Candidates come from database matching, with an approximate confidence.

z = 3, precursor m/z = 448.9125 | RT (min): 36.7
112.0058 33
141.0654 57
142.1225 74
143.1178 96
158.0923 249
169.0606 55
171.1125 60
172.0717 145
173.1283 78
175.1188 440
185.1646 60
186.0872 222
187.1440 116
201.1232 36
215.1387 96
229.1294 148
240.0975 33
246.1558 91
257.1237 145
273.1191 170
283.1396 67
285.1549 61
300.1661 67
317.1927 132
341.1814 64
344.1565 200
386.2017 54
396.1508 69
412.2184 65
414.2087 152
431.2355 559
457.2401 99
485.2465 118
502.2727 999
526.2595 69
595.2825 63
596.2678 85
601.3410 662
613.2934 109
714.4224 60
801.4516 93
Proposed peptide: ITGNASSIVANAAR [confident]
Backbone bonds with an ion: 11 of 13; Observed mass: 1343.716 Da; Order not shown by the fragments: I1-T2, G3-N4
Fragment ions:
143.1178  internal-VA-CO
158.0923  y1-NH3
171.1125  internal-VA
172.0717  internal-GN
173.1283  internal-SI-CO
175.1188  y1
186.0872  internal-NA
187.1440  a2
201.1232  internal-SI
215.1387  b2
229.1294  y2-NH3
246.1558  y2
257.1237  internal-ANA
273.1191  internal-TGN
285.1549  internal-VAN
300.1661  y3-NH3
317.1927  y3
344.1565  internal-TGNA
386.2017  b4
414.2087  y4-NH3
431.2355  y4
457.2401  b5
485.2465  y5-NH3
502.2727  y5
526.2595  b6-H2O
601.3410  y6
613.2934  b7-H2O
714.4224  y7
801.4516  y8

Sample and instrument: In terms of species, the sample is from Synechococcus elongatus PCC 7942 = FACHB-805. The sample: strain: PCC 7942; material: isolated thylakoid membranes; genotype: wild type; medium: BG11; treatment: growth light (40 µmol photons m-2 s-1); time: 14 days. The digesting enzyme was trypsin. MS used: Q Exactive.